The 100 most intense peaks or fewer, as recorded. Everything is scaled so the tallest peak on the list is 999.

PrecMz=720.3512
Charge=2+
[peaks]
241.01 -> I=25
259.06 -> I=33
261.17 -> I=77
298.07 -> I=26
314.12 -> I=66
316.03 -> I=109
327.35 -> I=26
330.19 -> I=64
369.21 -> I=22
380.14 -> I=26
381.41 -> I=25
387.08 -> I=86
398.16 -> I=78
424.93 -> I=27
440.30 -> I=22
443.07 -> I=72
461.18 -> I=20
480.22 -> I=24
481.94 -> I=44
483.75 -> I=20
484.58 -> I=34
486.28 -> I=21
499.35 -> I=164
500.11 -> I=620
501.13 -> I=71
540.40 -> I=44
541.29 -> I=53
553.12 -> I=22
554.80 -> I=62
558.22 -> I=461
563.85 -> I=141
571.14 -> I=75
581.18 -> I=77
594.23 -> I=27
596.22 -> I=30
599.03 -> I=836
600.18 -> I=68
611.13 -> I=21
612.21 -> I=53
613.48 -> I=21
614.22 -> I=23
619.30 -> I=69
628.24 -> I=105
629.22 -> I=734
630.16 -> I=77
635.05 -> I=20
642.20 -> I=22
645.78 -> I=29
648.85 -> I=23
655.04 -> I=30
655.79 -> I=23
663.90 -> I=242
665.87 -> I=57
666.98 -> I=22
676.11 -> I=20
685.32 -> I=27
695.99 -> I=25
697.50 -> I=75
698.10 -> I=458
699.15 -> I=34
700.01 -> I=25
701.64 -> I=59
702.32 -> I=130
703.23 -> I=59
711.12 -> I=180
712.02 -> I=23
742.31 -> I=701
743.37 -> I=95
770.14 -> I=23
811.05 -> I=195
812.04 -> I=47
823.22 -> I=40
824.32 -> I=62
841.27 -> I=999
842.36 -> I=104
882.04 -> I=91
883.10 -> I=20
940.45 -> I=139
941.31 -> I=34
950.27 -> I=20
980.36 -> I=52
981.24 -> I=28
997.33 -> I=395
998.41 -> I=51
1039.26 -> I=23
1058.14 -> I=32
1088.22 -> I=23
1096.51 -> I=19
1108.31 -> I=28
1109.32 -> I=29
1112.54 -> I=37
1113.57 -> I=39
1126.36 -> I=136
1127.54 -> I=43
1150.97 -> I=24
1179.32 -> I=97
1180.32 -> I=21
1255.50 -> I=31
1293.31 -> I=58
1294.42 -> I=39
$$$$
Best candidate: [Acetyl]-AAEEGVVIAC[Carbamidomethyl]HNK (confidence 0.99)
Modified residues: acetylation on the N-terminus and carbamidomethylation on C10
Molecular formula: C60H98N18O21S
Mass error: +0.3 ppm
Cleavages seen: 12 of 12
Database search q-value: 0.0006
Neutral mass: 1438.688 Da
Residues the ladder does not order: none
Ions assigned:
m/z 261.17: y2
m/z 398.16: y3
m/z 558.22: y4
m/z 629.22: y5
m/z 742.31: y6
m/z 841.27: y7
m/z 940.45: y8
m/z 997.33: y9
m/z 499.35: y9²⁺
m/z 1126.36: y10
m/z 563.85: y10²⁺
m/z 1255.50: y11
m/z 628.24: y11²⁺
m/z 663.90: y12²⁺
m/z 314.12: b3
m/z 443.07: b4
m/z 500.11: b5
m/z 599.03: b6
m/z 698.10: b7
m/z 811.05: b8
m/z 882.04: b9
m/z 1179.32: b11
m/z 1293.31: b12
m/z 611.13: y5-H2O
m/z 824.32: y7-NH3
m/z 980.36: y9-NH3
m/z 1108.31: y10-H2O
m/z 424.93: b4-H2O
m/z 481.94: b5-H2O
m/z 711.12: precursor-H2O²⁺
m/z 501.13: b5 13C
m/z 600.18: b6 13C
m/z 630.16: y5 13C
m/z 699.15: b7 13C
m/z 743.37: y6 13C
m/z 812.04: b8 13C
m/z 842.36: y7 13C
m/z 883.10: b9 13C
m/z 941.31: y8 13C
m/z 981.24: y9-NH3 13C
m/z 998.41: y9 13C
m/z 1127.54: y10 13C
m/z 1180.32: b11 13C
m/z 1294.42: b12 13C

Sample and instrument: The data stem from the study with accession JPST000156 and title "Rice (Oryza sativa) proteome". Sample organism: Oryza sativa. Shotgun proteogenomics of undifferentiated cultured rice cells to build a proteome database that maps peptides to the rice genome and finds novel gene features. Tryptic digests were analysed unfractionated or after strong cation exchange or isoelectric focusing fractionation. The digestion used trypsin. Data were collected on LTQ Orbitrap. Fragment m/z values are accurate only to about 0.5.